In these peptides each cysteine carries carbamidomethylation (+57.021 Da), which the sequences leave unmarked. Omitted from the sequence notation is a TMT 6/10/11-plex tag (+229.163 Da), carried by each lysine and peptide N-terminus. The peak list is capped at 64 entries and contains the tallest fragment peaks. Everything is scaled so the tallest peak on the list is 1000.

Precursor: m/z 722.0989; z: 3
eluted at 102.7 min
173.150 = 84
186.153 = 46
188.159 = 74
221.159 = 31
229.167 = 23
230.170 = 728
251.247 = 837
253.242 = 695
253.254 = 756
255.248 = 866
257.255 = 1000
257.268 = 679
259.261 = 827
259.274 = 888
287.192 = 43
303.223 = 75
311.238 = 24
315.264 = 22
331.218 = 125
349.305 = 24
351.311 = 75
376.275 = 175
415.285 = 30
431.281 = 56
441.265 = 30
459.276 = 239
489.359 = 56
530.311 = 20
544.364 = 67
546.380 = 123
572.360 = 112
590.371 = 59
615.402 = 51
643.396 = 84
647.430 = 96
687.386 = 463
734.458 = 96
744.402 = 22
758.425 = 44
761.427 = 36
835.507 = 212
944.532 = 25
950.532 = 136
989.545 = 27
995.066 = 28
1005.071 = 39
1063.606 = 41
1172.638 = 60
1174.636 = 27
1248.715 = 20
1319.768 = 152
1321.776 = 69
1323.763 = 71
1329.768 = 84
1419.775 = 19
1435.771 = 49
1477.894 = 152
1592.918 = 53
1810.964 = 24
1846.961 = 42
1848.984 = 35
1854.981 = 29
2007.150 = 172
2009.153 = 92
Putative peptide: TQLN(+0.98)GKIDTSTGLK
Match probability: 99%
Precursor error: +1.4 ppm
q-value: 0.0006
Measured neutral mass: 2163.275 Da
Stretches of unproven order: none
Ion assignments: 230.170 -> whole tag, 303.223 -> a_1, 331.218 -> b_1, 376.275 -> y_1, 431.281 -> a_2, 441.265 -> b_2-H2O, 459.276 -> b_2, 489.359 -> y_2, 530.311 -> internal N(+0.98)GK, 544.364 -> a_3, 546.380 -> y_3, 572.360 -> b_3, 643.396 -> internal LN(+0.98)GK, 647.430 -> y_4, 687.386 -> b_4, 734.458 -> y_5, 744.402 -> b_5, 835.507 -> y_6, 950.532 -> y_7, 1063.606 -> y_8, 1329.768 -> b_8, 1477.894 -> y_10, 1592.918 -> y_11

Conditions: Taxon: Mytilus galloprovincialis. The sample: material: oocytes; multiplexed conditions: seawater control, DMSO 1.5 M, ethylene glycol 1.5 M, each cryoprotectant with flash freezing or monitored slow freezing; fraction: 5. For digestion, trypsin was used. The mass spectrometer used for acquisition was LTQ Orbitrap Elite.